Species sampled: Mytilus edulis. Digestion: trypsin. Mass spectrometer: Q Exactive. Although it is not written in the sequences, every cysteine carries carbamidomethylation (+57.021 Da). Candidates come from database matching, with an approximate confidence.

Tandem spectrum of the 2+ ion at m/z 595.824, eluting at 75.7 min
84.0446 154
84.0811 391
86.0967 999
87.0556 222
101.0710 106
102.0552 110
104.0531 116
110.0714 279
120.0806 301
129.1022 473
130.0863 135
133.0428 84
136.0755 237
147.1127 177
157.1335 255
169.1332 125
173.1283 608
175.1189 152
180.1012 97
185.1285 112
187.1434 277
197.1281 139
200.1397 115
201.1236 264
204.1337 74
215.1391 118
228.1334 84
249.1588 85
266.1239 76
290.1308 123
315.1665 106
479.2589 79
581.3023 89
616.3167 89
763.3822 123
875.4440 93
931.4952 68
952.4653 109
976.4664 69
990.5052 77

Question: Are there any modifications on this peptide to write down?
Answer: No.

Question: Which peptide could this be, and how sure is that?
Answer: SLNLFHQFGK (highly likely, 90%)

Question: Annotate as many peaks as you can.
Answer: 147.1127 -> y1 +K, 204.1337 -> y2 +G, 479.2589 -> y4 +QF, 616.3167 -> y5 +H, 763.3822 -> y6 +F, 990.5052 -> y8 +NL, 201.1236 -> b2 +SL, 315.1665 -> b3 +N, 129.1022 -> y1-H2O, 130.0863 -> y1-NH3, 173.1283 -> a2, 200.1397 -> int(LN-CO), 228.1334 -> int(LN), 266.1239 -> int(HQ), 84.0446 -> immonium Q-NH3, 84.0811 -> immonium K-NH3, 86.0967 -> immonium L/I, 87.0556 -> immonium N, 101.0710 -> immonium Q, 110.0714 -> immonium H, 120.0806 -> immonium F

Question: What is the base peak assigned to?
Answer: The annotation at m/z 86.0967 is immonium L/I, which stands for the immonium ion of leucine or isoleucine.

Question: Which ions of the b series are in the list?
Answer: b2 and b3.